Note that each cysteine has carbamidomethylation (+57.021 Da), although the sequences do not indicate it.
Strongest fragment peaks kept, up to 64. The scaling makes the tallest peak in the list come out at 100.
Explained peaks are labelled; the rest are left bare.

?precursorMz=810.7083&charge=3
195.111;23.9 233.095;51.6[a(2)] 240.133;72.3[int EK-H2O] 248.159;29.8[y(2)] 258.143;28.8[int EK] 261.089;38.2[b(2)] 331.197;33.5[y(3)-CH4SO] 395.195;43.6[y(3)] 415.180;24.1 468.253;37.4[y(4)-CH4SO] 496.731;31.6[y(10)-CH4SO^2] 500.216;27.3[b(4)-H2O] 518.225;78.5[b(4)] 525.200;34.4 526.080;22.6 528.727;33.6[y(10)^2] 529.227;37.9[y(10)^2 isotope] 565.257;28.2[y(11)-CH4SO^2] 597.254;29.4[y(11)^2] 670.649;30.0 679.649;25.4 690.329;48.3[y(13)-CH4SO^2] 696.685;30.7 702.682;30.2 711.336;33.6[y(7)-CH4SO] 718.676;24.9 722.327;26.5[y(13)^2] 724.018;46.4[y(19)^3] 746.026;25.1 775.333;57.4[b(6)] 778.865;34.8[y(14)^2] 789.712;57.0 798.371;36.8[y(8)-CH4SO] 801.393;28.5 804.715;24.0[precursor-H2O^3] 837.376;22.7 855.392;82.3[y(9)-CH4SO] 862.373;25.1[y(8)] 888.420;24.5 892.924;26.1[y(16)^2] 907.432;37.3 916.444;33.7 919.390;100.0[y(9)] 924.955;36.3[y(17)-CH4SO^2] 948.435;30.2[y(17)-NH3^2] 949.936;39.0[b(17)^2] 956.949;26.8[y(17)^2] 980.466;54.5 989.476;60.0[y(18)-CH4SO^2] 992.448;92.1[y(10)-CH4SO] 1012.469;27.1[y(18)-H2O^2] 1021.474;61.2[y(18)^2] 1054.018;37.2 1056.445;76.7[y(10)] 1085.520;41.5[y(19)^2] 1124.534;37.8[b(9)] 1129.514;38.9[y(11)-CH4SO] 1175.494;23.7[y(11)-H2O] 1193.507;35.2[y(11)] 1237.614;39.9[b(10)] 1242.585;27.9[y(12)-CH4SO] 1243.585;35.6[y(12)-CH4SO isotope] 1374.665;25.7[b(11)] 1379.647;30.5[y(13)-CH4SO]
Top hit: MEKEQEVIHLHHGSGGEHM[Oxidation]TK (prob. 0.99)
PTMs: oxidation on M19; Explained intensity: 77%; Species: Flavobacterium johnsoniae

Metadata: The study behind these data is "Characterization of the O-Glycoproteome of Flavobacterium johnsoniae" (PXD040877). The biological material was derived from Flavobacterium johnsoniae UW101. Sample details: strain: UW101; material: soluble fraction; extract: SDS-PAGE gel bands, trypsin digest. Protease used: trypsin. The mass spectrometer used for acquisition was Orbitrap Fusion Lumos.